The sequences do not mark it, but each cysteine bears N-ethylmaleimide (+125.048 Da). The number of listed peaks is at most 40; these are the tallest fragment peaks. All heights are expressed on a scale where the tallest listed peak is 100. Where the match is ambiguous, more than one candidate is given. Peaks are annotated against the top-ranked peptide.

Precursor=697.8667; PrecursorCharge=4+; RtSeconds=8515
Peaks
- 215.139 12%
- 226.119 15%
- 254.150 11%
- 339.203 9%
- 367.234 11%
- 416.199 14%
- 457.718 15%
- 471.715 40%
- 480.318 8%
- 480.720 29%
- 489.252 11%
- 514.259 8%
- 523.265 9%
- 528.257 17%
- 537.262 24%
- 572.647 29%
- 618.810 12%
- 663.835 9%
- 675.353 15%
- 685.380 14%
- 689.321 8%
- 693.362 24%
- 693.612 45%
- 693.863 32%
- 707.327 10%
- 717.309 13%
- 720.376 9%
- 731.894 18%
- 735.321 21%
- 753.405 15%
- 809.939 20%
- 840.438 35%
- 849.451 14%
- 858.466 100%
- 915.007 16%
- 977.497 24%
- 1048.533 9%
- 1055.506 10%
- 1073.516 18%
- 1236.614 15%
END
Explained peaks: 215.14: a(2); 226.12: int(PQ); 254.15: int(PGV); 339.20: int(PQL); 367.23: int(LPGV); 471.72: b(7)-H2O^2; 480.32: int(PGVLL); 480.72: b(7)^2; 489.25: y(8)^2; 528.26: b(8)-H2O^2; 537.26: b(8)^2; 572.65: y(16)^3; 618.81: y(11)^2; 663.84: b(11)^2; 675.35: y(12)^2; 685.38: y(19)^3; 693.36: precursor-H2O^4; 693.61: precursor-NH3^4; 693.86: precursor-NH3^4 M+1; 707.33: a(5); 717.31: b(5)-H2O; 720.38: b(12)^2; 731.89: y(13)^2; 735.32: b(5); 753.41: y(6); 809.94: y(15)^2; 840.44: y(7); 858.47: y(16)^2; 915.01: y(17)^2; 977.50: y(8); 1048.53: y(9); 1055.51: b(8)-H2O; 1073.52: b(8); 1236.61: y(11)
What it could be: {"ELHW[+31.9898]HPQLPGVLLSTAHSGFNIFR": 0.85, "anything else": 0.15}
Chemical formula: C129H190N36O34 | Precursor error: +4.7 ppm | Intensity explained: 91% | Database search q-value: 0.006

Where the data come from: The biological source of the sample is Drosophila melanogaster. Experimental condition: strain: S2R+; material: cells; silac mix: Hakai knockdown (heavy) vs lacZ control knockdown (light), forward. The peptides result from digestion with trypsin. Precursors were fragmented using HCD; instrument: Q Exactive Plus.